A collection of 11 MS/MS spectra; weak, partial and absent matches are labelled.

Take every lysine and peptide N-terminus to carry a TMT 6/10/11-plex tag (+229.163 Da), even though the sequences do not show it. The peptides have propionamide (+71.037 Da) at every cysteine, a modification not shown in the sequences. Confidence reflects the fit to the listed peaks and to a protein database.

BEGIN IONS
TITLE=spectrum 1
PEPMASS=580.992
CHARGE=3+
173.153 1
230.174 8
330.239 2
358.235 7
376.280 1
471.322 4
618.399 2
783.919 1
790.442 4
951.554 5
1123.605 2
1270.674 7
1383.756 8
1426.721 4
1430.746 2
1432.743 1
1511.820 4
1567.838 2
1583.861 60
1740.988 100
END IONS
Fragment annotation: 618.399: y3 +EKL, 1123.605: y8, 1270.674: y9 +M(+15.99), 1383.756: y10 +L, 358.235: b2 +GA, 471.322: b3 +L, 330.239: a2, 1740.988: p, 230.174: intact tag
Top hit: GALM(+15.99)SSFSPEKL
Certainty: strong
Close rivals: none found

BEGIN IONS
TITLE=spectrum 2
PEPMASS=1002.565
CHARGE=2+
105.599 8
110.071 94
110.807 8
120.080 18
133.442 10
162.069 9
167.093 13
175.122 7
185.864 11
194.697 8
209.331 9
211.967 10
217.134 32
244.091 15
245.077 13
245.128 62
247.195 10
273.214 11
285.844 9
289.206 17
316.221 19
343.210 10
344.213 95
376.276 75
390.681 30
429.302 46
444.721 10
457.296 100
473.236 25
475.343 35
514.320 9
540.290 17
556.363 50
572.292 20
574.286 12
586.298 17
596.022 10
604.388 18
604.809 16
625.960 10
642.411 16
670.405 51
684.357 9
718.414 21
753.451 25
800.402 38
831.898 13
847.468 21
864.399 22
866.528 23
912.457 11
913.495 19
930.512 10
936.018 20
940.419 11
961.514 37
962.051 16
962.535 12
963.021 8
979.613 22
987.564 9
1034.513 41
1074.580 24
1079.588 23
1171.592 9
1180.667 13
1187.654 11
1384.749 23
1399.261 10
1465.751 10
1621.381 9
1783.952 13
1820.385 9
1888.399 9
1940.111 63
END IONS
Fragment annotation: 376.276: y1 +K, 475.343: y2 +V, 604.388: y3 +E, 847.468: y5 +EN, 961.514: y6 +N, 1074.580: y7 +I, 344.213: b1 +N, 457.296: b2 +I, 556.363: b3 +V, 670.405: b4 +N, 930.512: b6 +M(+15.99)L, 866.528: b6-CH4SO, 913.495: b6-NH3, 979.613: b7-CH4SO, 316.221: a1, 429.302: a2, 642.411: a4
Top hit: NIVNM(+15.99)LINENEVK
Certainty: very strong
Close rivals: none found

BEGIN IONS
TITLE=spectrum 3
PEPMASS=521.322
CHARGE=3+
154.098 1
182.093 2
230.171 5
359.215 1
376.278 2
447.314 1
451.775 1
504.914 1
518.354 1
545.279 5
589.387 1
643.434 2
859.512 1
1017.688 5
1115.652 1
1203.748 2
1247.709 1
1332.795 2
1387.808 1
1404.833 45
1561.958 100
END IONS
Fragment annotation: 376.278: y1 +K, 447.314: y2 +A, 518.354: y3 +A, 589.387: y4 +A, 1017.688: y6 +KA, 1203.748: y8 +AD, 359.215: b1 +E, 545.279: b3 +AD, 451.775: b4++ +K, 1115.652: b7 +AAA, 1561.958: p, 230.171: intact tag
Top hit: EADKAAAAK
Certainty: strong
Close rivals: none found

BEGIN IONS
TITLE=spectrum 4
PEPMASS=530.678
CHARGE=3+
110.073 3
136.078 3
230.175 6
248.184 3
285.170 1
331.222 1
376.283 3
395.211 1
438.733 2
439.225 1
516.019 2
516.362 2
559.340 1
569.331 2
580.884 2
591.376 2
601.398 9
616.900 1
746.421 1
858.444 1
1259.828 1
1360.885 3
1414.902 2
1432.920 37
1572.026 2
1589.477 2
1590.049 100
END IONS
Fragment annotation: 376.283: y1 +K, 516.362: y5++, 580.884: y6++ +E, 1259.828: y7 +V, 331.222: b1 +T, 559.340: b3 +VE, 1590.049: p, 230.175: intact tag
Top hit: TVELQGKK
Certainty: strong
Close rivals: none found

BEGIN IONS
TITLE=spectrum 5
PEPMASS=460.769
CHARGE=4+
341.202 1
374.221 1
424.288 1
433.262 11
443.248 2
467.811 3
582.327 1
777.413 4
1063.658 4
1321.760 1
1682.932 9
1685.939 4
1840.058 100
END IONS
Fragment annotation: 424.288: y4++, 467.811: y5++ +S, 1063.658: y6 +E, 777.413: b4, 1840.058: p
Top hit: ERFDESGKGK
Certainty: strong
Close rivals: none found

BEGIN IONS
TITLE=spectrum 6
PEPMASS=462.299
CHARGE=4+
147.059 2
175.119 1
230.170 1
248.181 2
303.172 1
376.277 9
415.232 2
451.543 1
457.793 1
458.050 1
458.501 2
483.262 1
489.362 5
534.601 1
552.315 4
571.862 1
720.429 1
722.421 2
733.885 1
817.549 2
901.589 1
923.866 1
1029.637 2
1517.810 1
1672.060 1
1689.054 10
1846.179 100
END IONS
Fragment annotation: 175.119: y1 +R, 817.549: y5, 1029.637: b5, 571.862: b6++ +L, 1672.060: b9 +ATK, 457.793: p-H2O++++, 458.050: p-NH3++++, 1846.179: p, 230.170: intact tag
Top hit: KALEELATKR
Certainty: strong
Close rivals: none found

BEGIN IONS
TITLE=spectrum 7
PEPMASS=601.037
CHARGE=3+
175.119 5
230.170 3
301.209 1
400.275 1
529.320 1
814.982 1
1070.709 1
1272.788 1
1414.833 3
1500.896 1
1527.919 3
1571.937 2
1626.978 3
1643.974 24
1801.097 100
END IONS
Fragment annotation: 175.119: y1 +R, 1272.788: y10, 1500.896: y12 +VE, 301.209: b1 +A, 400.275: b2 +V, 529.320: b3 +E, 1070.709: b6 +ALK, 1414.833: b10, 1527.919: b11 +I, 1626.978: b12 +V, 1801.097: p, 230.170: intact tag
Top hit: AVEALKEAGSIVR
Certainty: strong
Close rivals: none found

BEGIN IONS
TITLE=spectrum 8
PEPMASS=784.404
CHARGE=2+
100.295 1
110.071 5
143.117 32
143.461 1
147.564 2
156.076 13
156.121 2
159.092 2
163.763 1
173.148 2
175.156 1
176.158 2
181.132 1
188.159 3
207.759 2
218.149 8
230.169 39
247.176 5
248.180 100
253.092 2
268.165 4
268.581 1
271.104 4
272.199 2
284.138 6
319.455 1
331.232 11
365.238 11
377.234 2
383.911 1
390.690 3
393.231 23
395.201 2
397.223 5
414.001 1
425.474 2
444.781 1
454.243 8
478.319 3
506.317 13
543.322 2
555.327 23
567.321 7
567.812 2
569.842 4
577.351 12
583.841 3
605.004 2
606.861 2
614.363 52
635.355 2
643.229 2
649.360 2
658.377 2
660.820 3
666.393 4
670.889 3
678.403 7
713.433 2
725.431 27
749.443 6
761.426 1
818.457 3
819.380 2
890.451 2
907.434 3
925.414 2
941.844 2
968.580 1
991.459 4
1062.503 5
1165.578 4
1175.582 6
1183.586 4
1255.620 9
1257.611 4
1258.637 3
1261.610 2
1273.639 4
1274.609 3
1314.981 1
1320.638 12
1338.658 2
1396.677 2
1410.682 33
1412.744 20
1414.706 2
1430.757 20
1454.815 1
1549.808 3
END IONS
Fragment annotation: 991.459: y8, 1062.503: y9 +A, 1175.582: y10 +I, 393.231: b1 +Y, 506.317: b2 +I, 577.351: b3 +A, 365.238: a1, 478.319: a2, 110.071: Imm-H, 230.169: intact tag
Top hit: YIARTGM(+15.99)M(+15.99)HAR
Certainty: moderate
Close rivals: none found

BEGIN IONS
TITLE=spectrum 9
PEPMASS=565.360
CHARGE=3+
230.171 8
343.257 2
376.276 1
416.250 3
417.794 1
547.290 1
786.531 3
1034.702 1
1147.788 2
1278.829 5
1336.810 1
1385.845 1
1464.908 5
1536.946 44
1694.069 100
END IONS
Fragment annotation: 376.276: y1 +K, 417.794: y3++ +TK, 1034.702: y5 +SL, 1147.788: y6 +L, 1278.829: y7 +M, 416.250: b1 +W, 547.290: b2 +M, 1694.069: p, 230.171: intact tag
Top hit: WMLSLTKK
Certainty: strong
Close rivals: none found

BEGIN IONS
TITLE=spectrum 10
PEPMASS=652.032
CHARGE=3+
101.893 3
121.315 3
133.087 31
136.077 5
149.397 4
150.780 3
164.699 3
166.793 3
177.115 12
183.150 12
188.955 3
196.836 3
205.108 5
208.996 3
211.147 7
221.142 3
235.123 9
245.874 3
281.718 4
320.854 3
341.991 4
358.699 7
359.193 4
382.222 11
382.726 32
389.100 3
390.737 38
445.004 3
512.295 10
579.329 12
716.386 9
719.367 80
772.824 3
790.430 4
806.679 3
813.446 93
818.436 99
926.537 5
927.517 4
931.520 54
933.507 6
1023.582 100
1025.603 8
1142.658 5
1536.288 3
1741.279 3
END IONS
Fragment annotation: 579.329: y5, 716.386: y6 +H, 358.699: y6++, 813.446: y7 +P, 926.537: y8 +L, 1023.582: y9 +P, 512.295: y9++, 719.367: b5, 818.436: b6 +V, 931.520: b7 +I, 183.150: internal-IP-CO, 211.147: internal-IP, 235.123: internal-PH, 136.077: Imm-Y
Top hit: MVGSDVIPLPHIYGAR
Certainty: strong
Close rivals: none found

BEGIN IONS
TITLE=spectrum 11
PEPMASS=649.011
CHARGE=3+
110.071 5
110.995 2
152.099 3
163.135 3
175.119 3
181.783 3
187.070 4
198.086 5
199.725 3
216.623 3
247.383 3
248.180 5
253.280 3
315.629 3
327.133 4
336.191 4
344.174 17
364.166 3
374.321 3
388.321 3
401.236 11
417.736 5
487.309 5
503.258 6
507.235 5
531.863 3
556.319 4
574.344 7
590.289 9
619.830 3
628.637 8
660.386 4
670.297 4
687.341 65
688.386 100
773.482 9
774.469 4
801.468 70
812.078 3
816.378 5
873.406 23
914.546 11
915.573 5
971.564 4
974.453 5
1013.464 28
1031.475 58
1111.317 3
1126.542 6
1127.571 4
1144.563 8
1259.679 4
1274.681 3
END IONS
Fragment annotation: 175.119: y1 +R, 503.258: y5, 590.289: y6 +S, 687.341: y7 +P, 344.174: y7++, 816.378: y8 +E, 873.406: y9 +G, 974.453: y10 +T, 1031.475: y11 +G, 1144.563: y12 +L, 487.309: b3 +VSA, 574.344: b4 +S, 688.386: b5 +N, 801.468: b6 +I, 914.546: b7 +L, 971.564: b8 +G, 1013.464: y11-H2O, 507.235: y11-H2O++, 1126.542: y12-H2O, 660.386: a5, 187.070: internal-GE
Top hit: VSASNILGTGEPSGPSSR
Certainty: very strong
Close rivals: none found

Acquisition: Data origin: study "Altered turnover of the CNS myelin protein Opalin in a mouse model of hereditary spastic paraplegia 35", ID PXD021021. The analysed material came from Mus musculus. Enzyme: trypsin. Recorded on LTQ Orbitrap Velos. Fragment peaks have been charge-reduced to 1+ wherever their charge could be determined.